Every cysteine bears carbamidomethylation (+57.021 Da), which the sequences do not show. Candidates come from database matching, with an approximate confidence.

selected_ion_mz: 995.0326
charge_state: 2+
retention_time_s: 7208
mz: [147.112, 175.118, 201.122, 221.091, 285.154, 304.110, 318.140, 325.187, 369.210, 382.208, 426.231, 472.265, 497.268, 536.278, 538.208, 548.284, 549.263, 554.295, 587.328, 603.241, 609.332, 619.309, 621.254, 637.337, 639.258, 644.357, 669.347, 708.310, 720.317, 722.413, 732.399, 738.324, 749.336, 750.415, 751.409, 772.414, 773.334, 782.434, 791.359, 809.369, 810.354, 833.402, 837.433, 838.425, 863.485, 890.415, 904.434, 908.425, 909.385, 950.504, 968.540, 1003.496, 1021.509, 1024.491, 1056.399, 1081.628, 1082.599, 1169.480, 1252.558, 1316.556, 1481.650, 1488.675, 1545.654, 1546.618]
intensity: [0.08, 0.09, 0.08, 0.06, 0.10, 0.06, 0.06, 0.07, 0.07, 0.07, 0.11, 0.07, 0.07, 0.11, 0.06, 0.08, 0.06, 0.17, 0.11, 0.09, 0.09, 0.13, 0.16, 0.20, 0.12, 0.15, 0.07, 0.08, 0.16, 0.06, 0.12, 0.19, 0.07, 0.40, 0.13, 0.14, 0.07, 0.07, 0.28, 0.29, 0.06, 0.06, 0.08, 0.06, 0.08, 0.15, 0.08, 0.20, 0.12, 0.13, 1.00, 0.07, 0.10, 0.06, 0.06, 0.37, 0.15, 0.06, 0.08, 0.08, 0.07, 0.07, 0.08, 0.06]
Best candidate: TSDYTAVAVIPVGAGPSAISI
Confidence in the match: good, 90%
Calculated monoisotopic mass: 1988.0466 Da | Backbone bonds with an ion: 9 of 20 | Protein match: YncE family protein (BATR1942_16675, A0ABM5M2H5) | Residues: 438-458 | Species: Bacillus atrophaeus | Observed mass: 1988.051 Da | Order not shown by the fragments: T1-D3, Y4-A6, P11-V12, G13-A14, P16-I21
Matched peaks:
- y2-H2O, 201.122
- int. VGAG, 285.154
- b3, 304.110
- int. PVGA, 325.187
- int. PSAI, 369.210
- int. PVGAG, 382.208
- y5-H2O, 472.265
- y6, 587.328
- b6-H2O, 621.254
- b6, 639.258
- y7, 644.357
- b7-H2O, 720.317
- b7, 738.324
- y9, 772.414
- b8-H2O, 791.359
- b8, 809.369
- b9-H2O, 890.415
- b9, 908.425
- y11, 968.540
- b10-H2O, 1003.496
- b10, 1021.509
- y12, 1081.628

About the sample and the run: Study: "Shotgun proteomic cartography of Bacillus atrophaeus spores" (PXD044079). The material is from Bacillus atrophaeus ATCC 9372. Sample details: strain: ATCC 9372; material: spores; extract: SDS-PAGE single band, trypsin digest. Proteolysis was carried out with trypsin. Which instrument? Q Exactive HF.